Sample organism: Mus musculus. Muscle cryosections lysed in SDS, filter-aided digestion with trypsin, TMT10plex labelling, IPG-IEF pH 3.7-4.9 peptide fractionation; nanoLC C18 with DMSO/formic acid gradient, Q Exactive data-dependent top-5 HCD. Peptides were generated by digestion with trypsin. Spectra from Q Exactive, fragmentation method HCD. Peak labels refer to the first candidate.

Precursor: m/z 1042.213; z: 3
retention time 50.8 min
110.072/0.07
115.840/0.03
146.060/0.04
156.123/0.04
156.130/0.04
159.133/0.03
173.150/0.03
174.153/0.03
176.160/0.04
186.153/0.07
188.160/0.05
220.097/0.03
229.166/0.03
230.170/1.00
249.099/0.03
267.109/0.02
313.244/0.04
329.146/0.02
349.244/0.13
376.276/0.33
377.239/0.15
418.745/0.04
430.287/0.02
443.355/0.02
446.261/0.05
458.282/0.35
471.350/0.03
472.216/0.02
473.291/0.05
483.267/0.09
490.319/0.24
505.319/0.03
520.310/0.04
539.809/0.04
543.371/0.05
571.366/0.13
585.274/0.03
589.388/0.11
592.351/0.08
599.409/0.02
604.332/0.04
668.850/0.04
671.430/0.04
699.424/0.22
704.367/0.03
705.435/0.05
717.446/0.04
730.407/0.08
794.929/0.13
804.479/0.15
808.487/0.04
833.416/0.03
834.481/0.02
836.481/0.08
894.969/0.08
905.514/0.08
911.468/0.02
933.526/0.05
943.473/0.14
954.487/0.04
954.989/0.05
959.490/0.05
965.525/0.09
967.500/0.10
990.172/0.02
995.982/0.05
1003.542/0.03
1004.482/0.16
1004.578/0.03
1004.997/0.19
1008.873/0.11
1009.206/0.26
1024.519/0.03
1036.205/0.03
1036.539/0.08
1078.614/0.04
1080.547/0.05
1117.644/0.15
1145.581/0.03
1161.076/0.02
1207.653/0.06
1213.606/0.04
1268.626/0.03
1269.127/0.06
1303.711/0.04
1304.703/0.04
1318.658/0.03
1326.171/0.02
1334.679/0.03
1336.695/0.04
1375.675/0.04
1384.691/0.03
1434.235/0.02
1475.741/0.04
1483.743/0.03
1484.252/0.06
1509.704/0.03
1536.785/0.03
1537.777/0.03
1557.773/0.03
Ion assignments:
376.28	y1
490.32	y2
589.39	y3
717.45	y4
804.48	y5
933.53	y6
1117.64	y8
1303.71	y10
730.41	y11²⁺
794.93	y12²⁺
894.97	y14²⁺
959.49	y15²⁺
1080.55	y17²⁺
1213.61	y19²⁺
458.28	b1
571.37	b2
699.42	b3
836.48	b4
418.75	b4²⁺
965.53	b5
483.27	b5²⁺
1078.61	b6
539.81	b6²⁺
1207.65	b7
604.33	b7²⁺
1336.70	b8
668.85	b8²⁺
704.37	b9²⁺
1536.79	b10
833.42	b11²⁺
911.47	b12²⁺
1161.08	b17²⁺
1268.63	b19²⁺
473.29	y2-NH3
1269.13	y20-NH3²⁺
995.98	b14-NH3²⁺
430.29	a1
543.37	a2
671.43	a3
808.49	a4
1036.21	p-H2O³⁺
1036.54	p-NH3³⁺
249.10	internal-HE-H2O
267.11	internal-HE
472.22	internal-ERAD
110.07	imm H
230.17	tag ion
1537.78	b10 M+1
What it could be:
1) (tmt)-K(succ)IQHELEEAEERADIAESQVNK(tmt) | 45%
2) (tmt)-K(succ)LQHELEEAEERADIAESQVNK(tmt) | 45%
I/L variants: identical fragment masses.
Measured neutral mass: 3123.617 Da